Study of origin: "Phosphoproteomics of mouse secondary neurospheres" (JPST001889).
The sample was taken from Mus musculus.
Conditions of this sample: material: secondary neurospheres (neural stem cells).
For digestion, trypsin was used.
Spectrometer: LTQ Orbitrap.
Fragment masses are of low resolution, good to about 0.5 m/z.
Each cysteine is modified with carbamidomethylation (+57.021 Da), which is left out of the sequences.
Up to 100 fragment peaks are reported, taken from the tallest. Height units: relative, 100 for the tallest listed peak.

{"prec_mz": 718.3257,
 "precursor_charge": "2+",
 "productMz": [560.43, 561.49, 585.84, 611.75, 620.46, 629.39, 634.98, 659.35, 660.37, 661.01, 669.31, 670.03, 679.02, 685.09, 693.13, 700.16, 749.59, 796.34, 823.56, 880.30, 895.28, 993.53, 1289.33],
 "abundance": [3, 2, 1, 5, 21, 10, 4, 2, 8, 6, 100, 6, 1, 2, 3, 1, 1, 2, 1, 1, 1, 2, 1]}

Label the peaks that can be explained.
m/z 634.98: y10^2+
m/z 700.16: b6
m/z 895.28: y8-H3PO4
m/z 669.31: parent-H3PO4^2+

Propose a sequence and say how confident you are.
S[Phospho]FKLSGFS[Phospho]FKK (fairly high); else S[Phospho]FKLS[Phospho]GFSFKK (very low)
Same sequence; the site is what is uncertain.

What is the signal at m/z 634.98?
You are looking at y10^2+ at m/z 634.98, which corresponds to the last 10 residues (FKLSGFSFKK), charge 2+.

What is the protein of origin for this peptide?
Myristoylated alanine-rich C-kinase substrate (Marcks, P26645), residues 156 to 166.